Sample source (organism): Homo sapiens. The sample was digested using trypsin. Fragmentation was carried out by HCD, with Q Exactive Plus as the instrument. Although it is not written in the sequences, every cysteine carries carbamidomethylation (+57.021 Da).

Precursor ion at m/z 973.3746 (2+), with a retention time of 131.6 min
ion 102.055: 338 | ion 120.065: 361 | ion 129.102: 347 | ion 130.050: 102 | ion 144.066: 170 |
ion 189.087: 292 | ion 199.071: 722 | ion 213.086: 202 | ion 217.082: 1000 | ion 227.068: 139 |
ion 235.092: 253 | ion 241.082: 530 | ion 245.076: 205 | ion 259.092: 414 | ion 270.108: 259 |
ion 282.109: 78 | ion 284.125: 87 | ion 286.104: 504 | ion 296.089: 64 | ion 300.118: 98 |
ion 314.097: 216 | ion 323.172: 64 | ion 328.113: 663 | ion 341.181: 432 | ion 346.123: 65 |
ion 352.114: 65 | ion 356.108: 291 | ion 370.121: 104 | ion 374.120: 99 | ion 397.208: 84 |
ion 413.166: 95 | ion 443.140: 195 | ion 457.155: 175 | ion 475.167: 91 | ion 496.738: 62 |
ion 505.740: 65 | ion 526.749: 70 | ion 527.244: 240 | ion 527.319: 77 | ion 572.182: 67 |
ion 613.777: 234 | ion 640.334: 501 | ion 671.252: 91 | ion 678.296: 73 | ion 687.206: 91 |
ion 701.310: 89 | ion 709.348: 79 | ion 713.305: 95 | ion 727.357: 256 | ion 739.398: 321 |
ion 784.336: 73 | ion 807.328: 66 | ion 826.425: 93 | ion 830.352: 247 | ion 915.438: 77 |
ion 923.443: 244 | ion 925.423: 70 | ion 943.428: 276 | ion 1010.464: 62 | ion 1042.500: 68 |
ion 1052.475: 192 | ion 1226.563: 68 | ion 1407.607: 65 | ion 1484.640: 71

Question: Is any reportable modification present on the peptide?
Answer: Yes - phosphorylation on S11.

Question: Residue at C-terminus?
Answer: That is threonine (T).

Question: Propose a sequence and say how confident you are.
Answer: DTSPDKGELVS[+79.9663]DEEEDT
Estimated confidence: almost certain, 99%

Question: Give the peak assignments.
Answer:
b2 217.082
b2-H2O 199.071
b3-H2O 286.104
int PDKGEL 640.334
int PDK 341.181
y1 120.065
y1-H2O 102.055
a2 189.087
int DEE-H2O 356.108
b9 943.428
y2 235.092
b8 830.352
int PDKGE 527.244
b12-H3PO4(2+) 613.777
int DEE 374.120
int SPD 300.118
y4-H2O 475.167
b7 701.310
int SPD-H2O 282.109
a9 915.438
b13-H3PO4(2+) 678.296
b14-H3PO4 1484.640
b9-H2O 925.423
b10 1042.500
b12-H3PO4 1226.563
y3-H2O 346.123

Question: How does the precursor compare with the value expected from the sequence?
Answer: We calculate m/z 973.3753, so the error is -0.8 ppm.

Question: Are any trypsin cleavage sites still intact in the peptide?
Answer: The number of missed sites is 1: after K6.

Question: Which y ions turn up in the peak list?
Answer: y1 and y2.

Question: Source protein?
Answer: TBC1 domain family member 2B (TBC1D2B, Q9UPU7), residues 947 to 963.